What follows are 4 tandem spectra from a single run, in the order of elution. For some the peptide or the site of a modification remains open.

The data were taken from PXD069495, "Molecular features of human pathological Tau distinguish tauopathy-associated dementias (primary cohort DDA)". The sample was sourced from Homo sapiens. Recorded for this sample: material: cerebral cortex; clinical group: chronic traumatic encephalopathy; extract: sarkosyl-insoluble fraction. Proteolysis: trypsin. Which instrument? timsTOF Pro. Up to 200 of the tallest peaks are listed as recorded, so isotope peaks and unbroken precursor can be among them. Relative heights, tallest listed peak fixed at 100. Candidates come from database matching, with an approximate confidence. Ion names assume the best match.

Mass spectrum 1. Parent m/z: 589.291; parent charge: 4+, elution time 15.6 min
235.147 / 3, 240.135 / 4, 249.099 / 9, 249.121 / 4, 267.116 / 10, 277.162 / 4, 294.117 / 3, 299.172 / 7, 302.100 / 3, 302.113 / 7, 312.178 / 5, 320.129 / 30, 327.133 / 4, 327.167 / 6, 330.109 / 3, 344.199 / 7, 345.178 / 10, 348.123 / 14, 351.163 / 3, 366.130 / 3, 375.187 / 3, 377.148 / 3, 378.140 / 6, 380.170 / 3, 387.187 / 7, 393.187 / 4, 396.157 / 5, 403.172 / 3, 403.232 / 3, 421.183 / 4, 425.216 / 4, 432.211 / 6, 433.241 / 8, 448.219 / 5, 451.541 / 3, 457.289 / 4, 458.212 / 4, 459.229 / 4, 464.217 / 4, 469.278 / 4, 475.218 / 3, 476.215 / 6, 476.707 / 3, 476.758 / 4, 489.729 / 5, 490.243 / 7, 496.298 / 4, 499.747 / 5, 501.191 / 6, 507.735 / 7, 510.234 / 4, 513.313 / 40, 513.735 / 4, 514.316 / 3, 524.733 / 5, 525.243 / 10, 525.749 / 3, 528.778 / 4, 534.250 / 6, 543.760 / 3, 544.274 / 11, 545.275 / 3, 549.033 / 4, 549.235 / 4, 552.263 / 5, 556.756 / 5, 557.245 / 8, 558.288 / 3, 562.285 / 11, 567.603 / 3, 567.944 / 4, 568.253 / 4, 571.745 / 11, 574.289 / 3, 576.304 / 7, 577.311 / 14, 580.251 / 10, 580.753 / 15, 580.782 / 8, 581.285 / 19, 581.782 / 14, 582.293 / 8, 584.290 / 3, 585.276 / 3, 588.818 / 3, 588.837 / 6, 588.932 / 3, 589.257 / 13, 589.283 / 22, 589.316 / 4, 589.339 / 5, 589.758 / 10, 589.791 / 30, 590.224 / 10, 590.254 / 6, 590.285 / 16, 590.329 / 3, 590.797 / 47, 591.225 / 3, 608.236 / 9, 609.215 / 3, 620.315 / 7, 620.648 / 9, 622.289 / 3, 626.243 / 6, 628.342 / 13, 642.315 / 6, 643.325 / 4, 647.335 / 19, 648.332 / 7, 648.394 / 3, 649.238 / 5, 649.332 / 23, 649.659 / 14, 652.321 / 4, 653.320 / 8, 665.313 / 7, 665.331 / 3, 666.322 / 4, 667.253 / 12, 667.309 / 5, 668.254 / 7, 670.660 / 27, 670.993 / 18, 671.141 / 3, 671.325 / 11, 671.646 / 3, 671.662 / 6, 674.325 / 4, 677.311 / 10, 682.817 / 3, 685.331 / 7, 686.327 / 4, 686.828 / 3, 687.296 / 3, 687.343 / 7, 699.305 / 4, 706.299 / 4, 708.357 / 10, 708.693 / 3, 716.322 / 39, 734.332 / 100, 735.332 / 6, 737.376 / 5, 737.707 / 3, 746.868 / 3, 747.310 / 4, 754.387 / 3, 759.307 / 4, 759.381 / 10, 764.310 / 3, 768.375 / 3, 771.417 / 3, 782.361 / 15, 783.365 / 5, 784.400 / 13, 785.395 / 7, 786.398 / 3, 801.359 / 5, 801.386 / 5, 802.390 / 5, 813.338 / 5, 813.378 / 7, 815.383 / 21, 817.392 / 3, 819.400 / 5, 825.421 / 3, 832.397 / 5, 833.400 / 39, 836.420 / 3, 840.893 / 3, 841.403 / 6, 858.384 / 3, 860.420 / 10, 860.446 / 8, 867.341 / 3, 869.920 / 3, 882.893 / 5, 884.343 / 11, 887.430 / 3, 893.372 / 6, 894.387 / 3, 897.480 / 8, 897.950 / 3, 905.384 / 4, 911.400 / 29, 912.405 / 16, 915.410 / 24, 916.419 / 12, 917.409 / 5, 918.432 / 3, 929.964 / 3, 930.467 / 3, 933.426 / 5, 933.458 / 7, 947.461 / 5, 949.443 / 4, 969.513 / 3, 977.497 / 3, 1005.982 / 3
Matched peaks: 576.304 = y6 | 647.335 = y7 +A | 784.400 = y8 +H | 897.480 = y9 +L | 933.458 = y20²⁺ | 670.660 = y22³⁺ +SG | 708.357 = y23³⁺ +I | 737.376 = y24³⁺ +S | 345.178 = b4 | 432.211 = b5 +S | 918.432 = b21²⁺ | 558.288 = y6-H2O | 327.167 = b4-H2O | 670.993 = y22³⁺ M+1 | 671.325 = y22³⁺ M+2 | 671.662 = y22³⁺ M+3 | 708.693 = y23³⁺ M+1 | 737.707 = y24³⁺ M+1
Match: SGSISGM[+15.9949]AGGR[+14.0157]GSGGHALHAGSEGVK
ID confidence: very weak

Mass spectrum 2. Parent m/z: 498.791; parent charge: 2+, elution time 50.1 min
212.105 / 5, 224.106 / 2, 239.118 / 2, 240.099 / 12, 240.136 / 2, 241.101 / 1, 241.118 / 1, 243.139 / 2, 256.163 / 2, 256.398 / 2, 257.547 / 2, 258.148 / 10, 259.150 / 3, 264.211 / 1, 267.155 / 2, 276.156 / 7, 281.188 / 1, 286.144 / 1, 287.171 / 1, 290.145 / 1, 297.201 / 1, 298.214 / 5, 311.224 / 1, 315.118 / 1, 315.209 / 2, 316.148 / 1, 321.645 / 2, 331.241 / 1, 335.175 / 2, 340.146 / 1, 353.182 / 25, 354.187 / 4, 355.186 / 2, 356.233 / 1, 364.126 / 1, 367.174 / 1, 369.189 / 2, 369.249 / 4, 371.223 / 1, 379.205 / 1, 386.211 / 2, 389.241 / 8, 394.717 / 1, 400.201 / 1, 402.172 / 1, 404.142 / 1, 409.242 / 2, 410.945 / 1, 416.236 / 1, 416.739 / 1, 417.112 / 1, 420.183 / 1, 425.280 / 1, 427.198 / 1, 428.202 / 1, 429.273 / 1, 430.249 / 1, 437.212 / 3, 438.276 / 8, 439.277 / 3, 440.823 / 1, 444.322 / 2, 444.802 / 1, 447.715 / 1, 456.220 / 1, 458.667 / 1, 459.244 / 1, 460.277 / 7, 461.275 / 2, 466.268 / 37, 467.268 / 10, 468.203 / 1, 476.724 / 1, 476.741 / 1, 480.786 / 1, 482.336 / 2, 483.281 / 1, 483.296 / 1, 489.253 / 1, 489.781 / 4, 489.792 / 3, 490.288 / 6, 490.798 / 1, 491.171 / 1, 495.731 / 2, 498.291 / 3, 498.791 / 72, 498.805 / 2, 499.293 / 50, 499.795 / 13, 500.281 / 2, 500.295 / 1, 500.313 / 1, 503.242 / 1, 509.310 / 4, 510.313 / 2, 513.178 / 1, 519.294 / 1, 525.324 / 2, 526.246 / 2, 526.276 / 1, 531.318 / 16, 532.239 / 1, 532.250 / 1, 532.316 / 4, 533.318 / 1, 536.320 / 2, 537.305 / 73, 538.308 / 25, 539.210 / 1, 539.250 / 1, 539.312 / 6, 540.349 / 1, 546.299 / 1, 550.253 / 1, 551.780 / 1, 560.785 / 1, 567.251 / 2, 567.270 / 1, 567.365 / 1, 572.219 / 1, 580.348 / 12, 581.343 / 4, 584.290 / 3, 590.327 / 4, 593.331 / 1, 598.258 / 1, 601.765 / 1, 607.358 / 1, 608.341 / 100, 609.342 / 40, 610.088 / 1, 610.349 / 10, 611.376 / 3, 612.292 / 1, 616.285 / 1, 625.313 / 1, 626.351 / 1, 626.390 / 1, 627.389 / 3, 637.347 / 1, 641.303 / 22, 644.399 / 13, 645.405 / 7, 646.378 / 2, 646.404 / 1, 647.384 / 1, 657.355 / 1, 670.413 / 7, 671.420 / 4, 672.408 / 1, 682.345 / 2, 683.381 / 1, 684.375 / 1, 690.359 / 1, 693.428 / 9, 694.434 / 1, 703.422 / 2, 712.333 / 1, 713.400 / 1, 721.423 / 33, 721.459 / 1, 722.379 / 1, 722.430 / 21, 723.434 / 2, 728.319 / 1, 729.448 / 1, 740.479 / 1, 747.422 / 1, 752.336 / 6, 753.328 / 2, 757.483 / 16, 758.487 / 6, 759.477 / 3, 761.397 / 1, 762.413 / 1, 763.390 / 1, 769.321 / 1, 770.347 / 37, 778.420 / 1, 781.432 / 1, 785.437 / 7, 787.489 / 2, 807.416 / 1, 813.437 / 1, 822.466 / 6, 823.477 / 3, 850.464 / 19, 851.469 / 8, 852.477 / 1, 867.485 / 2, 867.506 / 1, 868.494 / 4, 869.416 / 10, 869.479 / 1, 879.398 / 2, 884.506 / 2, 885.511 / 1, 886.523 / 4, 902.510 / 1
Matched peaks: 276.156 = y2 +EK | 389.241 = y3 +L | 460.277 = y4 +A | 531.318 = y5 +A | 644.399 = y6 +L | 757.483 = y7 +I | 240.099 = b2 +QE[-18.0106] | 353.182 = b3 +I | 466.268 = b4 +L | 537.305 = b5 +A | 608.341 = b6 +A | 721.423 = b7 +L | 850.464 = b8 +E | 258.148 = y2-H2O | 626.390 = y6-H2O | 335.175 = b3-H2O | 519.294 = b5-H2O | 590.327 = b6-H2O | 212.105 = a2 | 509.310 = a5 | 580.348 = a6 | 693.428 = a7 | 489.781 = precursor-H2O²⁺ | 498.791 = precursor²⁺ | 298.214 = int. ILA | 369.249 = int. ILAA | 409.242 = int. E[-18.0106]ILA | 241.101 = b2 M+1 | 259.150 = y2-H2O M+1 | 354.187 = b3 M+1 | 467.268 = b4 M+1 | 499.293 = precursor²⁺ M+1 | 499.795 = precursor²⁺ M+2 | 500.295 = precursor²⁺ M+3 | 510.313 = a5 M+1 | 538.308 = b5 M+1 | 539.312 = b5 M+2 | 609.342 = b6 M+1 | 610.349 = b6 M+2 | 645.405 = y6 M+1 | 646.404 = y6 M+2 | 694.434 = a7 M+1 | 722.430 = b7 M+1 | 723.434 = b7 M+2 | 758.487 = y7 M+1 | 851.469 = b8 M+1 | 852.477 = b8 M+2
Match: QE[-18.0106]ILAALEK
ID confidence: moderate

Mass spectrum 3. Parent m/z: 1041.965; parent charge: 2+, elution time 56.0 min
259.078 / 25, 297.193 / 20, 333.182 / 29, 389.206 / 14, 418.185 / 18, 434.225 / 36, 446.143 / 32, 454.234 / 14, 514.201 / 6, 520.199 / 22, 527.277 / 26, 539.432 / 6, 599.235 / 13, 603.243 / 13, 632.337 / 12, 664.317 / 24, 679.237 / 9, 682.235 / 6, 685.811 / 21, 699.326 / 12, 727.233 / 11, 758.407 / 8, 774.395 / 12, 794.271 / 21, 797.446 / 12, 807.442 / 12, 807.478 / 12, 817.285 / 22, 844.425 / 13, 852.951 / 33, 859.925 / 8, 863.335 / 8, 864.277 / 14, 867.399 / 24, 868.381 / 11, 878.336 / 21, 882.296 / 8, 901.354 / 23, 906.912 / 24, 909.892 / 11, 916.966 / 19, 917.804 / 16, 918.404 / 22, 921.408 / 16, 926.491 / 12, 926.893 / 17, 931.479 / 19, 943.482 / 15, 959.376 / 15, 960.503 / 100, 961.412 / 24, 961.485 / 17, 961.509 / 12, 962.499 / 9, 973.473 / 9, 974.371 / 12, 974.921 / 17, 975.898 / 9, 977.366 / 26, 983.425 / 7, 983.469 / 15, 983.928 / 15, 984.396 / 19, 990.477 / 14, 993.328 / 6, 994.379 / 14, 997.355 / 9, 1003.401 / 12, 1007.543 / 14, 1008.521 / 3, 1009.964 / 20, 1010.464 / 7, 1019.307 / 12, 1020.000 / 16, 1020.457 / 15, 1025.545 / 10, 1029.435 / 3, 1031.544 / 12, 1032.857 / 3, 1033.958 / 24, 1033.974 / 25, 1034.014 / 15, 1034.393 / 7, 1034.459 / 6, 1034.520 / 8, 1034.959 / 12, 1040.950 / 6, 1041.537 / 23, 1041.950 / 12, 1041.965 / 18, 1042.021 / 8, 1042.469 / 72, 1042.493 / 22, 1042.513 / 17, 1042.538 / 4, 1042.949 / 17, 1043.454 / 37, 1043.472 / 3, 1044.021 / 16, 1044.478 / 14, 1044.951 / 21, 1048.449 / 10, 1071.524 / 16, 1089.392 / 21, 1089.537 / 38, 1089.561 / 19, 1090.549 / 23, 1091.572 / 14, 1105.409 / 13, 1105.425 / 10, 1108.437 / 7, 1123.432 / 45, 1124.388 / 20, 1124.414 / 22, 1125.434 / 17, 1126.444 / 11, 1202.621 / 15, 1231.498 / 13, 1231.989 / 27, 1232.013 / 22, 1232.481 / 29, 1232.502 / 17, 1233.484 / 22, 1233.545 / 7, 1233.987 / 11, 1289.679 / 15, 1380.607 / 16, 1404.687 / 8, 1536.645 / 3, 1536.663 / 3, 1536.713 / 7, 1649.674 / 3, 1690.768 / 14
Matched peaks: 333.182 = y3 +TNV | 434.225 = y4 +T | 664.317 = y6 +ET | 960.503 = y9 +PAK | 1089.537 = y10 +E | 1202.621 = y11 +I | 1289.679 = y12 +S | 1404.687 = y13 +N[+0.9840] | 679.237 = b6 | 794.271 = b7 +N[+0.9840] | 994.379 = b9 +SI | 1123.432 = b10 +E | 983.425 = b18²⁺ | 774.395 = y7-H2O | 943.482 = y9-NH3 | 1071.524 = y10-H2O | 514.201 = b5-H2O | 864.277 = b8-NH3 | 977.366 = b9-NH3 | 1105.425 = b10-H2O | 974.921 = b18-NH3²⁺ | 1009.964 = precursor-CH4SO²⁺ | 1041.965 = precursor²⁺ | 297.193 = int. PAK | 961.509 = y9 M+1 | 1010.464 = precursor-CH4SO²⁺ M+1 | 1090.549 = y10 M+1
Match: DGVMEM[+15.9949]N[+0.9840]SIEPAKETTTNV
ID confidence: moderate
Other candidates: DGVM[+15.9949]EMN[+0.9840]SIEPAKETTTNV - very weak

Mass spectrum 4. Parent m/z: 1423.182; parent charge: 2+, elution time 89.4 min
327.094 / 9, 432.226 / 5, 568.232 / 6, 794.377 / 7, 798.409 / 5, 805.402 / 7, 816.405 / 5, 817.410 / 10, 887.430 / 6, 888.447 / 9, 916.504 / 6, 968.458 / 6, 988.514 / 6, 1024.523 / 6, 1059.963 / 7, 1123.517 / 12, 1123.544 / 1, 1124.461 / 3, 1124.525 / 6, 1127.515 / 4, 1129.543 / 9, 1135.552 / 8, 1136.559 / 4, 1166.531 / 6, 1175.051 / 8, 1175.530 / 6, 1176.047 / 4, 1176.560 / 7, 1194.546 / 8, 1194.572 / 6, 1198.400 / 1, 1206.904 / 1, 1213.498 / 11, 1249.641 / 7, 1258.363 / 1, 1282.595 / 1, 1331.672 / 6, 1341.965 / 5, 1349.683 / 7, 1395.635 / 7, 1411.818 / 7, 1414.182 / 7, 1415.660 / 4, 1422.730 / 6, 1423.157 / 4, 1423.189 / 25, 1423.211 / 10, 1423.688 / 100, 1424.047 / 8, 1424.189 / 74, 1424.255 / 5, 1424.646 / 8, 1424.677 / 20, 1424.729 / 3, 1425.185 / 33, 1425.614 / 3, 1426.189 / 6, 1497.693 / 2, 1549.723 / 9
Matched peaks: 432.226 = y3 +QER | 794.377 = y6 +QSF | 1123.517 = y9 +PMT | 1194.546 = y10 +A | 1395.635 = y12 +NS | 816.405 = b8 | 887.430 = b9 +A | 988.514 = b10 +T | 1135.552 = b11 +F | 1349.683 = b13 +TL | 1176.560 = y10-H2O | 798.409 = b8-H2O | 1331.672 = b13-H2O | 1414.182 = precursor-H2O²⁺ | 1423.189 = precursor²⁺ | 1124.525 = y9 M+1 | 1136.559 = b11 M+1
Match: SLSSDVQVATFTLTNSAPMTQSFQER
ID confidence: moderate